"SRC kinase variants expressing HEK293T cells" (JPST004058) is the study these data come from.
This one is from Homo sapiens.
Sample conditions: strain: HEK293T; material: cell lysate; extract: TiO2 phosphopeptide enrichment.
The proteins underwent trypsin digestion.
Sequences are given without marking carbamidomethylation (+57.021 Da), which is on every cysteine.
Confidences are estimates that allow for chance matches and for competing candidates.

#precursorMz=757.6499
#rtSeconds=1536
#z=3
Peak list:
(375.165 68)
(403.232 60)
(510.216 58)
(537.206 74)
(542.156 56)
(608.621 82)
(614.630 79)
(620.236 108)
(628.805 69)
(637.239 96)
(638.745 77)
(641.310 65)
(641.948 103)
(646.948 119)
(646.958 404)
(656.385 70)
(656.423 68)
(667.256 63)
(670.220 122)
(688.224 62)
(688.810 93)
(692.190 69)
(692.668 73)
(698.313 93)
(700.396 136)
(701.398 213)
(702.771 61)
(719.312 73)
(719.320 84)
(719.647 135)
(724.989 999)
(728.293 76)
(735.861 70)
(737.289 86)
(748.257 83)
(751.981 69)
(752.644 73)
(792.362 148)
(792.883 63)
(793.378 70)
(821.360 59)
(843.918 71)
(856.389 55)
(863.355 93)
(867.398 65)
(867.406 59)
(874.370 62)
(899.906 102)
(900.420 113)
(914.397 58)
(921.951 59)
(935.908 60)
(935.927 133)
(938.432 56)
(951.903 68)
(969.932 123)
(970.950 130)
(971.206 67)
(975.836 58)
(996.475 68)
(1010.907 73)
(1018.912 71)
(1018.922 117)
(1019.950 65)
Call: SFS(+79.97)ASQSTDREGAS(+79.97)PVTEVR
Conf.: likely
Competing matches: SFSAS(+79.97)QSTDREGAS(+79.97)PVTEVR - long shot
Positional isomers that this scan does not fully resolve.
Protein match: Zinc finger and BTB domain-containing protein 21 (ZBTB21, Q9ULJ3); Residues: 409-428
Explained peaks, assuming the first: 375.165 -> b4-H3PO4, 403.232 -> y3, 542.156 -> b5-H2O, 638.745 -> b11^2, 667.256 -> b12^2, 670.220 -> b6-H2O, 688.224 -> b6, 698.313 -> y12^2, 700.396 -> y6, 702.771 -> b13^2, 724.989 -> precursor-H3PO4^3, 737.289 -> b14-H3PO4^2, 751.981 -> precursor-NH3^3, 792.362 -> y14^2, 856.389 -> y15^2, 867.398 -> y7, 899.906 -> y16^2, 938.432 -> y8, 969.932 -> y18-H3PO4^2, 1018.922 -> y18^2